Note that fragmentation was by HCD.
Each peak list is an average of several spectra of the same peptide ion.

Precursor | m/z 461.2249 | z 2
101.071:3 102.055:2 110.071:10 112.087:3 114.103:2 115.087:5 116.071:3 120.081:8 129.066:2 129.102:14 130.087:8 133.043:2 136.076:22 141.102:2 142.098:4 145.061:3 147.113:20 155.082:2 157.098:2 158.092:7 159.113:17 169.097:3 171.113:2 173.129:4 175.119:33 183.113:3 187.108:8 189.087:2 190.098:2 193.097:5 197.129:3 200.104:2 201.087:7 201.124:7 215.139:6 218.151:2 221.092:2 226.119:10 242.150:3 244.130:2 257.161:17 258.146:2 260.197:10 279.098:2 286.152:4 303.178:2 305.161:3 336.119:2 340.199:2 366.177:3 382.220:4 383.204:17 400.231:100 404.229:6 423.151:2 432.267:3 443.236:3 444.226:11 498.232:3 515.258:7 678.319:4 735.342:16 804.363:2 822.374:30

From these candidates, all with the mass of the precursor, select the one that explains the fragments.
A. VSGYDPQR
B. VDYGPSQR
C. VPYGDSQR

VSGYDPQR, listed as A.

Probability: 0.99
Identified fragments: imm. Q = 101.071, imm. R-NH3 = 112.087, imm. Y = 136.076, internal SG = 145.061, y1-NH3+ = 158.092, a2+ = 159.113, b2-H2O+ = 169.097, y1+ = 175.119, b2+ = 187.108, internal GY-CO = 193.097, internal GY = 221.092, b3-H2O+ = 226.119, b3+ = 244.130, internal YD = 279.098, y2-NH3+ = 286.152, y2+ = 303.178, internal GYD = 336.119, y3-H2O+ = 382.220, y3-NH3+ = 383.204, y3+ = 400.231, internal SGYD = 423.151, y4-NH3+ = 498.232, y4+ = 515.258, y5+ = 678.319, y6+ = 735.342, y7-H2O+ = 804.363, y7+ = 822.374